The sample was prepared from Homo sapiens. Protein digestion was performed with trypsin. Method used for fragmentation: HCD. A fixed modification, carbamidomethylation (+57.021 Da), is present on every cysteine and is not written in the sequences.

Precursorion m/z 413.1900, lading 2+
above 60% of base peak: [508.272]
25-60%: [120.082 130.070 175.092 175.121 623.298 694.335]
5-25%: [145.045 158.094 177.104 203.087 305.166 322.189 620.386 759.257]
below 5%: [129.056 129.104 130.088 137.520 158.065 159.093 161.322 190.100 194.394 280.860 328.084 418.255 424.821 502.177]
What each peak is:
175.121 y1 +R
322.189 y2 +F
508.272 y3 +W
623.298 y4 +D
694.335 y5 +A
203.087 b2 +MA
158.094 y1-NH3
305.166 y2-NH3
175.092 a2
120.082 imm. F
159.093 imm. W
First choice: MADWFR
How sure: 90%
Molecular formula: C38H52N10O9S
Precursor neutral mass: 824.365 Da